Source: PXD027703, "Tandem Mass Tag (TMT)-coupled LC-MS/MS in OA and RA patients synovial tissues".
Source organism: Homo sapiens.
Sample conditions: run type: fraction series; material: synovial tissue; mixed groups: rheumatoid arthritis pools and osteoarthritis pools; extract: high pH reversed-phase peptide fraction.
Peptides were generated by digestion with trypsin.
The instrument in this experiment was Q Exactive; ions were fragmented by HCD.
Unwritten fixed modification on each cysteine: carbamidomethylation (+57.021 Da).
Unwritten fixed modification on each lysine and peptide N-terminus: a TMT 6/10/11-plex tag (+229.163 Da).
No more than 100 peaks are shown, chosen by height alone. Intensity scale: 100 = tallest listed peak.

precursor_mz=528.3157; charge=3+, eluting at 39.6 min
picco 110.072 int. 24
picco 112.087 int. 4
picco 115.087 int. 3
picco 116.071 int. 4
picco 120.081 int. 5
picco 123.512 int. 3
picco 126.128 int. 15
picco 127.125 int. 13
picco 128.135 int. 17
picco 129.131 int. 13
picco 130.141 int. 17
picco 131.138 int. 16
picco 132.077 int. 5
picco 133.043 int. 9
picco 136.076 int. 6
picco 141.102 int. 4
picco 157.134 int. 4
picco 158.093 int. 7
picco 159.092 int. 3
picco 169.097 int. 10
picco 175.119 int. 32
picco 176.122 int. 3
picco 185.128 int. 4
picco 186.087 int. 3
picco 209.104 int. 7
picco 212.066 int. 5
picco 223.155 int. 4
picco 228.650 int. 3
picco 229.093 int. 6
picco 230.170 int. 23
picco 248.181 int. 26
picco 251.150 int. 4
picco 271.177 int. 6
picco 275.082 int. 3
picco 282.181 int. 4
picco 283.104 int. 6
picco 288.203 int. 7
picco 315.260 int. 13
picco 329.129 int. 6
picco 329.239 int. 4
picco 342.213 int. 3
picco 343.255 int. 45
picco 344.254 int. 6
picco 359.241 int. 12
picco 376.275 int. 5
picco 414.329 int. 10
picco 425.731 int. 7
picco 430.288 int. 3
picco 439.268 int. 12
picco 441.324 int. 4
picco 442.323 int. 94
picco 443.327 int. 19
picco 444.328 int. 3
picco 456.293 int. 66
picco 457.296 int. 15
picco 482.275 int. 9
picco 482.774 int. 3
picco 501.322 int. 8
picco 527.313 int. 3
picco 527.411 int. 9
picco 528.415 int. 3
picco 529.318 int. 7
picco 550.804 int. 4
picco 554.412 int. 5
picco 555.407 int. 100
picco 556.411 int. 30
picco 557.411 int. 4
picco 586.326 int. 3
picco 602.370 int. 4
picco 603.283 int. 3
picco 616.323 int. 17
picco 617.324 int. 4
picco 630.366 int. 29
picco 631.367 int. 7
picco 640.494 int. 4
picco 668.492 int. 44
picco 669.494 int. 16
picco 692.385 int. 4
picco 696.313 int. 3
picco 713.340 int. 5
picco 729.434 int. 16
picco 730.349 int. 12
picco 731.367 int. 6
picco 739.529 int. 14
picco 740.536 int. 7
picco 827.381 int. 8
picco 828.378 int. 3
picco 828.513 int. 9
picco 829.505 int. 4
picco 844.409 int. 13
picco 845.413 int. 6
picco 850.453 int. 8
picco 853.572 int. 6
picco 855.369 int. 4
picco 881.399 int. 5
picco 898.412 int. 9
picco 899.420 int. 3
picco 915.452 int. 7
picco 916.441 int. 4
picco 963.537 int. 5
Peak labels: 175.119: y1, 288.203: y2, 359.241: y3, 456.293: y4, 228.650: y4(2+), 616.323: y5, 844.409: y7, 915.452: y8, 343.255: b1, 442.323: b2, 555.407: b3, 668.492: b4, 739.529: b5, 853.572: b6, 158.093: y1-17, 271.177: y2-17, 342.213: y3-17, 439.268: y4-17, 713.340: y6-17, 827.381: y7-17, 898.412: y8-17, 315.260: a1, 414.329: a2, 640.494: a4, 141.102: int PA-28, 157.134: int LA-28, 169.097: int PA, 185.128: int LA, 186.087: int AN, 229.093: int NN, 275.082: int NC, 282.181: int PAL, 329.129: int CPA, 112.087: immonium R-17, 133.043: immonium C(cam), 230.170: intact tag, 126.128: reporter ion, 127.125: reporter ion, 128.135: reporter ion, 129.131: reporter ion, 130.141: reporter ion, 131.138: reporter ion, 176.122: y1 iso1, 443.327: b2 iso1, 444.328: b2 iso2, 457.296: y4 iso1, 556.411: b3 iso1, 557.411: b3 iso2, 617.324: y5 iso1, 669.494: b4 iso1, 740.536: b5 iso1, 828.378: y7-17 iso1, 845.413: y7 iso1, 899.420: y8-17 iso1
Assignment: LVILANNCPALR (0.99)
Formula: C67[13C]4H124N19[15N]O18S; Monoisotopic mass: 1581.9228 Da; Error: +1.6 ppm; Observed mass: 1581.925 Da; Stretches of unproven order: none